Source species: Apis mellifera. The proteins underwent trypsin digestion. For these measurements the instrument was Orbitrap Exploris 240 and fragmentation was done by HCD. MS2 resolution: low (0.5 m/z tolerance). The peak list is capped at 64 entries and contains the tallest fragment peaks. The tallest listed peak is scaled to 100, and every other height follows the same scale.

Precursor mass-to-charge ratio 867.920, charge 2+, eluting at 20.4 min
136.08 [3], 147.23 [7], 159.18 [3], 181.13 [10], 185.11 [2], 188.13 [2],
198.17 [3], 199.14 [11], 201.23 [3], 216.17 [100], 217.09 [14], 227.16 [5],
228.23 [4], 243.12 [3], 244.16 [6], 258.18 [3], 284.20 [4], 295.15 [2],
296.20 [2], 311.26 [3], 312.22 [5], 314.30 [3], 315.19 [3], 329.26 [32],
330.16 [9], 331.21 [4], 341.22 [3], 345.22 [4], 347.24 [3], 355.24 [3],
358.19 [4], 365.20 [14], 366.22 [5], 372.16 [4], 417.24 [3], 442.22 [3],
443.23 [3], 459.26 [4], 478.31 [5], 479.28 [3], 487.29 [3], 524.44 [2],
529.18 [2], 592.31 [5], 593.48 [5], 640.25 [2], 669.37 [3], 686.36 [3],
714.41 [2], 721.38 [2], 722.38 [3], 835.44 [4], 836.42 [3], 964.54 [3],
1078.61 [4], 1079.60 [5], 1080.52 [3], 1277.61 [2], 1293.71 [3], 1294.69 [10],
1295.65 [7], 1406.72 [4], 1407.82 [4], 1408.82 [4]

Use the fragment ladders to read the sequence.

The 2+ precursor ion, m/z 867.920, has neutral mass 1733.825 Da.

y ladder, starting at 19.018 for water plus a proton, read from the C-terminus:
y1 147.23: +128.21 = K/Q
y3 365.20: +217.97 = maybe A + F, or A + M(+15.99), or C + D, or M + S; order not shown
y4 478.31: +113.11 = L/I
y5 592.31: +114.00 = N
y6 721.38: +129.07 = E
y7 835.44: +114.06 = N
y8 964.54: +129.10 = E
y9 1078.61: +114.07 = N
y11 1293.71: +215.10 = maybe K/Q + S, or N + T; order not shown
y12 1406.72: +113.01 = L/I
Last y -> MH+ (whole peptide): 328.11 = a stretch that the mass alone does not identify

Reading from the N-terminal end, the b series starts at a proton (1.007):
b2 216.17: +215.16 = maybe K/Q + S, or N + T; order not shown
b3 329.26: +113.09 = L/I
b4 442.22: +112.96 = L/I

Sequence with mass gaps: <gap 215.16>LL<gap 215.10>NENENL<gap 217.97>(K/Q). L = Leu or Ile.

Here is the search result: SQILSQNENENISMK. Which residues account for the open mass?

SQ weighs 215.091, for the gap of 215.16.
SQ weighs 215.091, for the gap of 215.10.
SM weighs 218.073, for the gap of 217.97.
Peptide mass: 1733.825 Da (calculated).

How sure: almost certain, 99%
Assignments:
147.23  y1
365.20  y3
478.31  y4
592.31  y5
721.38  y6
835.44  y7
964.54  y8
1078.61  y9
1293.71  y11
1406.72  y12
216.17  b2
329.26  b3
442.22  b4
347.24  y3-H2O
198.17  b2-H2O
199.14  b2-NH3
311.26  b3-H2O
312.22  b3-NH3
188.13  a2
366.22  y3 isotope